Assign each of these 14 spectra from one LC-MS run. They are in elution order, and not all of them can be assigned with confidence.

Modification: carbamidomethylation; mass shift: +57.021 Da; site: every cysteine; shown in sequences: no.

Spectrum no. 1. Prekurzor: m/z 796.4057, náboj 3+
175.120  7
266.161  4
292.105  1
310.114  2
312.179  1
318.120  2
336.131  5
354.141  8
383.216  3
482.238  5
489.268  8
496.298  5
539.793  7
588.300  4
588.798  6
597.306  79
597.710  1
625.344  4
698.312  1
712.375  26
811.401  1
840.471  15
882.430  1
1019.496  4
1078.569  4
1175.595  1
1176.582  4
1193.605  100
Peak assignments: no ion series assigned
Shortlist: not identified

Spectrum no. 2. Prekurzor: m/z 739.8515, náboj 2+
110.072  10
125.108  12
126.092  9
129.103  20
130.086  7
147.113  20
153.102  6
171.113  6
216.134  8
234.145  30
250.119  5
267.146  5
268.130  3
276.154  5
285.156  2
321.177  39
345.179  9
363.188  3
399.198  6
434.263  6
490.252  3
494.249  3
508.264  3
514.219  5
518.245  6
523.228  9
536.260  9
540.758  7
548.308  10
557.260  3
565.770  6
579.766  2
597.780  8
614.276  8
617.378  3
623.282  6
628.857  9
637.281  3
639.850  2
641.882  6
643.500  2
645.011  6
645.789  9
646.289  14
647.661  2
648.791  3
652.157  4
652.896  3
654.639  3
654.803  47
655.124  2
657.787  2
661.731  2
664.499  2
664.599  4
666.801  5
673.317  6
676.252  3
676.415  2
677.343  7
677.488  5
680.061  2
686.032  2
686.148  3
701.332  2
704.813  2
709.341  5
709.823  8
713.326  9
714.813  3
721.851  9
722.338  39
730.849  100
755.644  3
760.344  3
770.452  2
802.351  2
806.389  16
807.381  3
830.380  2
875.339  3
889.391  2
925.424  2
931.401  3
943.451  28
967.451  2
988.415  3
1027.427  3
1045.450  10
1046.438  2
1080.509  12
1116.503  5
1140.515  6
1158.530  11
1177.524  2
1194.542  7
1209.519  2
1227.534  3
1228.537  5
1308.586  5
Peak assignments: 110.07 -> immonium H, 129.10 -> y1-H2O+, 130.09 -> y1-NH3+, 147.11 -> y1+, 171.11 -> b1+, 216.13 -> y2-H2O+, 234.15 -> y2+, 267.15 -> b2-H2O+, 268.13 -> b2-NH3+, 285.16 -> b2+, 321.18 -> y3+, 399.20 -> b3+, 434.26 -> y4+, 508.26 -> a4+, 514.22 -> b8-H2O++, 518.25 -> b4-H2O+, 523.23 -> b8++, 536.26 -> b4+, 540.76 -> y9++, 548.31 -> y5+, 579.77 -> b9++, 597.78 -> y10++, 614.28 -> b10-H2O++, 623.28 -> b10++, 645.79 -> y11-H2O++, 646.29 -> y11-NH3++, 654.80 -> y11++, 657.79 -> b11-H2O++, 666.80 -> b11++, 673.32 -> b5+, 677.34 -> y6+, 730.85 -> parent-H2O++, 802.35 -> b6+, 806.39 -> y7+, 931.40 -> b7+, 943.45 -> y8+, 1027.43 -> b8-H2O+, 1045.45 -> b8+, 1080.51 -> y9+, 1140.52 -> b9-H2O+, 1158.53 -> b9+, 1177.52 -> y10-NH3+, 1194.54 -> y10+, 1228.54 -> b10-NH3+, 1308.59 -> y11+
Shortlist: {"[Acetyl]-KNNHHEENISSK": 0.90}
Elemental formula: C60H95N21O23; Explained intensity: 68%

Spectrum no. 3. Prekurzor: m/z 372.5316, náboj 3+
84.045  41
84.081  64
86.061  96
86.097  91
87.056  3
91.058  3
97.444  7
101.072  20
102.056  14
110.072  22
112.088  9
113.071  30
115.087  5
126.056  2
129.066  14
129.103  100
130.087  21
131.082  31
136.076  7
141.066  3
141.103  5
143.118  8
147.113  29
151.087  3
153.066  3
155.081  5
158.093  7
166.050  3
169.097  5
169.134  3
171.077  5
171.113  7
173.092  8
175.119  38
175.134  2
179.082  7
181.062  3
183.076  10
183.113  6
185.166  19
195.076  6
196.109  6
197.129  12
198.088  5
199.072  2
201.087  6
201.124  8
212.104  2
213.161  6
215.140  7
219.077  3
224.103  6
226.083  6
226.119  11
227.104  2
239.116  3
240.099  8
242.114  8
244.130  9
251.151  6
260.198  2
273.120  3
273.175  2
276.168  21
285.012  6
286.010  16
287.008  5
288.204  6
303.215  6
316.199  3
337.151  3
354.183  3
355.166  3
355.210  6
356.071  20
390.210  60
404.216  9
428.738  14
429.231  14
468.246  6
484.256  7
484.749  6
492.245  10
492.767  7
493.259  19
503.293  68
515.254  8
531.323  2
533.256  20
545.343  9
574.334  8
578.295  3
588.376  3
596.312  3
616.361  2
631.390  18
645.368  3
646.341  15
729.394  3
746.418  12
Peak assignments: 84.05 -> immonium Q-NH3, 84.08 -> immonium K-NH3, 86.06 -> a1+, 86.10 -> immonium L/I, 87.06 -> immonium N, 101.07 -> immonium Q, 112.09 -> immonium R-NH3, 158.09 -> y1-NH3+, 175.12 -> y1+, 224.10 -> b2-H2O+, 242.11 -> b2+, 276.17 -> y2+, 316.20 -> y5++, 390.21 -> y3+, 428.74 -> y7-H2O++, 429.23 -> y7-NH3++, 492.77 -> y8-H2O++, 493.26 -> y8-NH3++, 503.29 -> y4+, 631.39 -> y5+, 729.39 -> y6-NH3+, 746.42 -> y6+
Shortlist: {"[Acetyl]-AQQDKLNTR": 0.90}
Elemental formula: C45H78N16O17; Explained intensity: 47%

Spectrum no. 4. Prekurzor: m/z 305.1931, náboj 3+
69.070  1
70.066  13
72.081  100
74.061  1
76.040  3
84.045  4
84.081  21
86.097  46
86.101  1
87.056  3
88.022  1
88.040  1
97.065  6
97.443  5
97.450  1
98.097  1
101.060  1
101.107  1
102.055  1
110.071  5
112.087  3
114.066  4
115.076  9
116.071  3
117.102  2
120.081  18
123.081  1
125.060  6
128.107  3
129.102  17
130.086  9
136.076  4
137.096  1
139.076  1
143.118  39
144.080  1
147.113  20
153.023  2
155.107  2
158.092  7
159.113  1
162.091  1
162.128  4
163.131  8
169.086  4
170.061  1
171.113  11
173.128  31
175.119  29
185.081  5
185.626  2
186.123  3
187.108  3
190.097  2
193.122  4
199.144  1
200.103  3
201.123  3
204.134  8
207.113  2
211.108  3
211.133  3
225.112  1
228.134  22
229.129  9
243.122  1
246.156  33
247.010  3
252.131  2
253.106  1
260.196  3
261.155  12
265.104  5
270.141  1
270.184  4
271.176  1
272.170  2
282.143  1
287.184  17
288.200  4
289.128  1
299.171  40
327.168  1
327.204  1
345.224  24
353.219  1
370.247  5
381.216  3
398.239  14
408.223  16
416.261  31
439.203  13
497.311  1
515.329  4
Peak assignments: 72.08 -> immonium V, 84.05 -> immonium Q-NH3, 112.09 -> immonium R-NH3, 143.12 -> int. AV-CO, 158.09 -> y1-NH3+, 171.11 -> int. AV, 175.12 -> y1+, 199.14 -> int. VV, 200.10 -> int. QA, 211.11 -> b2-NH3+, 228.13 -> b2+, 229.13 -> y2-NH3+, 246.16 -> y2+, 271.18 -> a3+, 282.14 -> b3-NH3+, 299.17 -> b3+, 345.22 -> y3+, 370.25 -> a4+, 381.22 -> b4-NH3+, 398.24 -> b4+, 416.26 -> y4+, 497.31 -> b5+, 515.33 -> y5+
Shortlist: {"VQAVVAVAR via the M+1 peak": 0.99}
Elemental formula: C40H73N13O11; Explained intensity: 50%

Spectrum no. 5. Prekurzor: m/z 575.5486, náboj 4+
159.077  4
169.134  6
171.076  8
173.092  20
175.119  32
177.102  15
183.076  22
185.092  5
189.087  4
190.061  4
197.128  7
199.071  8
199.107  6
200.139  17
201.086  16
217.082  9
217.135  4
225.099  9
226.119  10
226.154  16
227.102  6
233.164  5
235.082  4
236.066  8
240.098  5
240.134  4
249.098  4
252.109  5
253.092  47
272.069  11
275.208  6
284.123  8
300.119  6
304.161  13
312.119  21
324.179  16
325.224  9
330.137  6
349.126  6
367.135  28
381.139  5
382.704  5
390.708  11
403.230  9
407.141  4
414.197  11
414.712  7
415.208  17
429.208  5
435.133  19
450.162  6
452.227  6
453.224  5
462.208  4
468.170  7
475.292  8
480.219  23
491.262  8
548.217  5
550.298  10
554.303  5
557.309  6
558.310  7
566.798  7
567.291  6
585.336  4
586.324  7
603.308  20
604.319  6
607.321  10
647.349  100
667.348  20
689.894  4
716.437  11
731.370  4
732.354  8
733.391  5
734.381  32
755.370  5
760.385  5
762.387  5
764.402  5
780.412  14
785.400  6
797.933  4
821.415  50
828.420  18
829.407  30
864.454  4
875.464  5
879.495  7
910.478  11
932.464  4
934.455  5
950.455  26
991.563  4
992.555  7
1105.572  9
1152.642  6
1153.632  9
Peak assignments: 175.12 -> y1+, 225.10 -> a2+, 235.08 -> b2-H2O+, 253.09 -> b2+, 284.12 -> int. PQ[Deamidated]G, 304.16 -> y2+, 325.22 -> int. KPV, 349.13 -> b3-H2O+, 367.14 -> b3+, 415.21 -> y7++, 452.23 -> a4+, 462.21 -> b4-H2O+, 480.22 -> b4+, 603.31 -> y5+, 607.32 -> y16+++, 689.89 -> y12++, 732.35 -> y6+, 797.93 -> y14++, 829.41 -> y7+, 910.48 -> y16++, 1153.63 -> y10+
Shortlist: {"DHNIPQESPKPVKPQ[Deamidated]GELER": 0.80, "DHNIPQ[Deamidated]ESPKPVKPQGELER": 0.10}

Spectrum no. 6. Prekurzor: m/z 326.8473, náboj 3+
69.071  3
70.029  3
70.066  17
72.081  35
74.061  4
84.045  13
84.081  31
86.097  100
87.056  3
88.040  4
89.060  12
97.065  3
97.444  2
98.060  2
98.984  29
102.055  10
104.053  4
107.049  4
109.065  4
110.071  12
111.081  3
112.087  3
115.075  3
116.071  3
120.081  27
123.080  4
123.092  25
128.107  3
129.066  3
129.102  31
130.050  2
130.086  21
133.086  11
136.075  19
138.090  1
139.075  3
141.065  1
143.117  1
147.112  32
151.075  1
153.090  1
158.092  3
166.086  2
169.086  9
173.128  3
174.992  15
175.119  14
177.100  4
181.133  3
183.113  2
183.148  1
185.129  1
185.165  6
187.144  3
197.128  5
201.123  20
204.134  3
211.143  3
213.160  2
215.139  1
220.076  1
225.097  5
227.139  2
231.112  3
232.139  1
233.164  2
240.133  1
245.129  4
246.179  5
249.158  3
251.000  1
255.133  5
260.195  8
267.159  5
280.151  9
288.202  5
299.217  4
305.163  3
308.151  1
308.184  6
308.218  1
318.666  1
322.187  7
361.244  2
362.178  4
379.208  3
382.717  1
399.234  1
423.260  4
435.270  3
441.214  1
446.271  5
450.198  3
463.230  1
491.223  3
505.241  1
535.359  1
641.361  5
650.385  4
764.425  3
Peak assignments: no ion series assigned
Shortlist: not identified

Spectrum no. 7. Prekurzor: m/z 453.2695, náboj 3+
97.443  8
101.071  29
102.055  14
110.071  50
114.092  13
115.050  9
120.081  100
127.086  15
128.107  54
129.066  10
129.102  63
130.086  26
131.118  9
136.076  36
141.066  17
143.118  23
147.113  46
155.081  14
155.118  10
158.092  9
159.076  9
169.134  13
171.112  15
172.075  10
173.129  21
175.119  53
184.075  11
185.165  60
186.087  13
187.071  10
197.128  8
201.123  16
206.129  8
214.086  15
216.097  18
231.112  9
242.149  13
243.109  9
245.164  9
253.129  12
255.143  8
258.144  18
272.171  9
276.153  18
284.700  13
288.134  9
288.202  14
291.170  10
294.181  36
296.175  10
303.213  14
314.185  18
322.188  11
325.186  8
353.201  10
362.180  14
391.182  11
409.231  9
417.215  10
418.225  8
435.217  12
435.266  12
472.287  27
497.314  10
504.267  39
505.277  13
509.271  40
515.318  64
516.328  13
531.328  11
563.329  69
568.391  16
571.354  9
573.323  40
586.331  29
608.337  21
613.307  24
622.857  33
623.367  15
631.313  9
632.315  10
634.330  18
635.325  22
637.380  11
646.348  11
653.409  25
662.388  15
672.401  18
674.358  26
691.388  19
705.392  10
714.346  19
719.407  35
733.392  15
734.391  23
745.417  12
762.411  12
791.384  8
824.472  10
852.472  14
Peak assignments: 101.07 -> immonium Q, 120.08 -> immonium F, 129.10 -> y1-H2O+, 130.09 -> y1-NH3+, 147.11 -> y1+, 185.17 -> a2+, 255.14 -> y4++, 294.18 -> y2+, 353.20 -> y6++, 497.31 -> b5+, 509.27 -> y4+, 573.32 -> y11++, 608.34 -> y5+, 622.86 -> y12++, 653.41 -> b7+, 705.39 -> y6+, 762.41 -> y7+
Shortlist: {"LVGR[Methyl]GVGPVSQFK": 0.85, "anything else": 0.15}
Elemental formula: C62H104N18O16; Explained intensity: 29%

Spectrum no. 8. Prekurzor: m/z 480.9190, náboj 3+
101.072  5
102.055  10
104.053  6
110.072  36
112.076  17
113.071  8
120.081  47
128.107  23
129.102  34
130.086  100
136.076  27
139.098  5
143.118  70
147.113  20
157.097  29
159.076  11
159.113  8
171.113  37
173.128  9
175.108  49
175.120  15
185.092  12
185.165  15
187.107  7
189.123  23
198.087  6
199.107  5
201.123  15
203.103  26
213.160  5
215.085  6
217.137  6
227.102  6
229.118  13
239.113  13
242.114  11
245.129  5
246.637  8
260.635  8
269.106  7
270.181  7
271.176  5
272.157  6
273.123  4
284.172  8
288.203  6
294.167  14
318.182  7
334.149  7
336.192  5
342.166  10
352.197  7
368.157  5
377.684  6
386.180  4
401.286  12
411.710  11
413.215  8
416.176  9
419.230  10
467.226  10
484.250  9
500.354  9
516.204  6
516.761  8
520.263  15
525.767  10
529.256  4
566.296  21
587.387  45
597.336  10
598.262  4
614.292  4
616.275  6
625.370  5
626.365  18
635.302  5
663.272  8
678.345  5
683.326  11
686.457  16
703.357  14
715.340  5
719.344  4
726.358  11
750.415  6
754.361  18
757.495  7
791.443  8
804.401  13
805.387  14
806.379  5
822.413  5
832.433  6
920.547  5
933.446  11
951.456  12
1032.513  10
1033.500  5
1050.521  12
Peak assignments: 101.07 -> immonium Q, 102.06 -> immonium E, 104.05 -> immonium M, 110.07 -> immonium H, 120.08 -> immonium F, 129.10 -> y1-H2O+, 130.09 -> y1-NH3+, 147.11 -> y1+, 269.11 -> b2+, 284.17 -> y2+, 413.22 -> y3+, 416.18 -> b3+, 467.23 -> y4-NH3+, 484.25 -> y4+, 529.26 -> b4+, 597.34 -> y5+
Shortlist: {"MHFLQSVLAEHK via the M+1 peak": 0.95}
Elemental formula: C65H102N18O17S; Explained intensity: 25%

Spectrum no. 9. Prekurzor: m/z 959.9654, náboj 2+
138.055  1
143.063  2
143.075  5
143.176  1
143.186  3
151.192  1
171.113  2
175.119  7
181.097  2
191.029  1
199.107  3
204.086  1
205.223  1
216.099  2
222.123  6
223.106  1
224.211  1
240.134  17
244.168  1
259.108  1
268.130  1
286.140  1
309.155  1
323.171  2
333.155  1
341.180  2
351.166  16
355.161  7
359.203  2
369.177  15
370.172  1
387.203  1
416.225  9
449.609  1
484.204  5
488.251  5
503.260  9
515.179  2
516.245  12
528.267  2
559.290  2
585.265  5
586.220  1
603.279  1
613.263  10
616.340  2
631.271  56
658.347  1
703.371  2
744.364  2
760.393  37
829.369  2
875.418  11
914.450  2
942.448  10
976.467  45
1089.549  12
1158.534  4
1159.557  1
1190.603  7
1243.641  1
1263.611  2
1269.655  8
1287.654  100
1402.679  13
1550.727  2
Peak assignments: no ion series assigned
Shortlist: no peptide assigned

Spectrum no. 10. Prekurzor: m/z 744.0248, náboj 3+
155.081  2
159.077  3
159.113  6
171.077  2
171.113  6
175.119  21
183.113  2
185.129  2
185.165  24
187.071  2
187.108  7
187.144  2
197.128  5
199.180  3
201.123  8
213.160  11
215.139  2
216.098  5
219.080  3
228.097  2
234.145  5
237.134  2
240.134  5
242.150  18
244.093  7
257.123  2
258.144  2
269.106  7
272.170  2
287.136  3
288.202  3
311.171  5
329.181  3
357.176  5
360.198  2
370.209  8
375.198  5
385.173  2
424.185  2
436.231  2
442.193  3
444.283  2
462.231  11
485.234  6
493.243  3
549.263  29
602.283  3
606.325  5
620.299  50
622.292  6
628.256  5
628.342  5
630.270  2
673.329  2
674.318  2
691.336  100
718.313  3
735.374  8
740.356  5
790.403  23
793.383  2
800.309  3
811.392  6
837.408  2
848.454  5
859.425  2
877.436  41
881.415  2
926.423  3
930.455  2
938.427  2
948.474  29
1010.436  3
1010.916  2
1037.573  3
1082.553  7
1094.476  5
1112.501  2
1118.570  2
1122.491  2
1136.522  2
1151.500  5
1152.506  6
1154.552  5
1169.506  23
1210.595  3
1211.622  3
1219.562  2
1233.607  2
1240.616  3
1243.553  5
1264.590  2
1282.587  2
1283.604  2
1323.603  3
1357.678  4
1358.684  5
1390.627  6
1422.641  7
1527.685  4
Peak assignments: 155.08 -> int. GP, 159.08 -> int. AS, 159.11 -> int. SV-CO, 171.11 -> int. GL, 175.12 -> y1+, 185.13 -> int. AL, 187.07 -> int. AD, 187.11 -> int. SV, 216.10 -> int. QD-CO, 240.13 -> int. ASV-H2O, 242.15 -> b3+, 244.09 -> int. QD, 258.14 -> int. ASV, 287.14 -> y2-NH3+, 329.18 -> int. GLAS, 357.18 -> int. LQD, 370.21 -> b4+, 375.20 -> y3+, 385.17 -> int. PTAD, 462.23 -> y4+, 485.23 -> b5+, 549.26 -> y5+, 602.28 -> y6-H2O+, 620.30 -> y6+, 673.33 -> y7-H2O+, 691.34 -> y7+, 740.36 -> b8+, 790.40 -> y8+, 793.38 -> b9-H2O+, 811.39 -> b9+, 859.43 -> y9-H2O+, 877.44 -> y9+, 926.42 -> b10+, 930.46 -> y10-H2O+, 948.47 -> y10+, 1094.48 -> b12-H2O+, 1118.57 -> y12+, 1151.50 -> b13-H2O+, 1152.51 -> b13-H2O+ M+1, 1169.51 -> b13+, 1233.61 -> y13+, 1264.59 -> b14-H2O+, 1282.59 -> b14+, 1422.64 -> b16-H2O+
Shortlist: {"GALQDGPTADAN[Deamidated]GLASVAASSAER": 0.98}
Elemental formula: C90H148N28O38; Explained intensity: 68%

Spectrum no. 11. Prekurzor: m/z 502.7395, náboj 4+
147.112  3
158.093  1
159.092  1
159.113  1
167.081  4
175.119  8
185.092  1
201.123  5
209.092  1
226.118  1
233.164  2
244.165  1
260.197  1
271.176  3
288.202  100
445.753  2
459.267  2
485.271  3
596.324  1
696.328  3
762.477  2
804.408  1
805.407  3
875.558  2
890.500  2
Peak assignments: 158.09 -> y1-NH3+, 159.09 -> immonium W, 175.12 -> y1+, 271.18 -> y2-NH3+, 288.20 -> y2+, 696.33 -> y9++, 805.41 -> y5+
Shortlist: {"EMIDKWEDRW[Oxidation]EWLR": 0.15, "EMIDKWEDRWEW[Oxidation]LR": 0.15, "anything else": 0.70}

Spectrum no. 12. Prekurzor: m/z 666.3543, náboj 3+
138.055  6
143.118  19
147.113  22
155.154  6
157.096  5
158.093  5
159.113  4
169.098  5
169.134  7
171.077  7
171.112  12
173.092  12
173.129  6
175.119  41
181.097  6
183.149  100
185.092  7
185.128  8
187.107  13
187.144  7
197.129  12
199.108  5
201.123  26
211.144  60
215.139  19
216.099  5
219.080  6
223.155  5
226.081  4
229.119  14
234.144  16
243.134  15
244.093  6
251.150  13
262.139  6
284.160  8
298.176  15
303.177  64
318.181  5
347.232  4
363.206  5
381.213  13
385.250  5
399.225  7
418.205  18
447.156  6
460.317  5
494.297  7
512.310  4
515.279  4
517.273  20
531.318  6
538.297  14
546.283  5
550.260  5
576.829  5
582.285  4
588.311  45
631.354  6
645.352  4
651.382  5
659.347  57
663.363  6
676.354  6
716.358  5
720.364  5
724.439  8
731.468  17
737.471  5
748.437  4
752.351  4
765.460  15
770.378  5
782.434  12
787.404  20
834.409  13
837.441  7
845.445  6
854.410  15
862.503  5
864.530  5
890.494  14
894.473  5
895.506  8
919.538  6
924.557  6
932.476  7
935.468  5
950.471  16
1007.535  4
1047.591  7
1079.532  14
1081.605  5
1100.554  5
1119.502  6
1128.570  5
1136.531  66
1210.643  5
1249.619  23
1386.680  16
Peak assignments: 143.12 -> int. LG-CO, 158.09 -> y1-NH3+, 171.11 -> int. LG, 175.12 -> y1+, 183.15 -> a2+, 187.14 -> int. TL-CO, 197.13 -> int. TL-H2O, 211.14 -> b2+, 215.14 -> int. TL, 223.16 -> int. HL-CO, 244.09 -> int. DGA, 251.15 -> int. HL, 298.18 -> b3+, 303.18 -> y3+, 381.21 -> b4-H2O+, 399.23 -> b4+, 418.21 -> y4+, 494.30 -> b5-H2O+, 512.31 -> b5+, 517.27 -> y5+, 588.31 -> y6+, 659.35 -> y7+, 748.44 -> b7+, 770.38 -> y8-NH3+, 787.40 -> y8+, 950.47 -> y9+, 1047.59 -> b10+, 1119.50 -> y11-NH3+, 1136.53 -> y11+, 1210.64 -> b11+, 1249.62 -> y12+, 1386.68 -> y13+
Shortlist: {"[Delta:H(2)C(2)]-LASTLVHLGEYQAAVDGAR": 0.85, "anything else": 0.15}
Explained intensity: 58%

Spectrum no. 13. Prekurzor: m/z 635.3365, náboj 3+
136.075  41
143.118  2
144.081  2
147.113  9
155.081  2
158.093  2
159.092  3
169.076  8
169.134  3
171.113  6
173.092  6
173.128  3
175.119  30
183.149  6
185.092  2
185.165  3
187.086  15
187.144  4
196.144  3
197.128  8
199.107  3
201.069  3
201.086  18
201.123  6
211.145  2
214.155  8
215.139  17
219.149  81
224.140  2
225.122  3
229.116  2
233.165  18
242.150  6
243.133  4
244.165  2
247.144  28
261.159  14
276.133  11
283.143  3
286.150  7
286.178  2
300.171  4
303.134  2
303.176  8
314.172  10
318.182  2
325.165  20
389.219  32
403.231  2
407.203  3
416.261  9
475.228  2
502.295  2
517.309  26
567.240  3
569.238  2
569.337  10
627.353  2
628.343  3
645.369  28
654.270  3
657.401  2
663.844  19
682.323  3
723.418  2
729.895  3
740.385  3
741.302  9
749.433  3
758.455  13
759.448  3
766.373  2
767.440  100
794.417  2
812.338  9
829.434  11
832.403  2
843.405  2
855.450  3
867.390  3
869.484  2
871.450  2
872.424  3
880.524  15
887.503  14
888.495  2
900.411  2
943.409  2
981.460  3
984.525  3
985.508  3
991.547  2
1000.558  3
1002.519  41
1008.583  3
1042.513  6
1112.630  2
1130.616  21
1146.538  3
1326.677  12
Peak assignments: no ion series assigned
Shortlist: no peptide assigned

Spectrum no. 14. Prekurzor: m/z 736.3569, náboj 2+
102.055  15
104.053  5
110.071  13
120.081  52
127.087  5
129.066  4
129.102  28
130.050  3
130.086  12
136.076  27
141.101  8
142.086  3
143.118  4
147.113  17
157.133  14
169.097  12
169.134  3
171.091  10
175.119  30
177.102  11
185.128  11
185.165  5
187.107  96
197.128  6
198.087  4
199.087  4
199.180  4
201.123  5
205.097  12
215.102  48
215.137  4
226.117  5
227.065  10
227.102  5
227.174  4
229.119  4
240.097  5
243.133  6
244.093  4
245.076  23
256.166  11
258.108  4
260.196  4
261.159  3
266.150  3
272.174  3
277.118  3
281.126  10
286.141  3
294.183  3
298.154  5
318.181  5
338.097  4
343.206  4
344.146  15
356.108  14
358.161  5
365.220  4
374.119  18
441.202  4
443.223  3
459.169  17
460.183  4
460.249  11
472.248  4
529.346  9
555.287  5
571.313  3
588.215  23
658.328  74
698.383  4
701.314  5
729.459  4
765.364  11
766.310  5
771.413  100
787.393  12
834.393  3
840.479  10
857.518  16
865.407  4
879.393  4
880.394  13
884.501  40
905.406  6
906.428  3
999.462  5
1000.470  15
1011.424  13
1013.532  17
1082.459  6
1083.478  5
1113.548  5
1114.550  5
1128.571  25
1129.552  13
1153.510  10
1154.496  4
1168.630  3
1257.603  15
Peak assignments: 104.05 -> immonium M, 120.08 -> immonium F, 175.12 -> y1+, 177.10 -> a2+, 205.10 -> b2+, 318.18 -> b3+, 460.25 -> b5+, 765.36 -> y6+, 880.39 -> y7+, 1011.42 -> y8+, 1082.46 -> y9+, 1153.51 -> y10+
Shortlist: {"GFLAAMDSAWM[Oxidation]VR via the M+1 peak": 0.45, "GFLAAMDSAW[Oxidation]MVR via the M+1 peak": 0.10, "anything else": 0.45}

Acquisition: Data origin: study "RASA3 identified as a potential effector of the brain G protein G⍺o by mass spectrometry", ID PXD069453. Sample organism: Mus musculus. Sample conditions: material: whole brain lysate immunoprecipitate; treatment: anti-Gαo IP, GTPγS; dose: 100 µM nucleotide; extract: gel plug in-gel tryptic digest. The enzyme used for digestion was trypsin. Spectra were recorded on Q Exactive Plus using HCD fragmentation.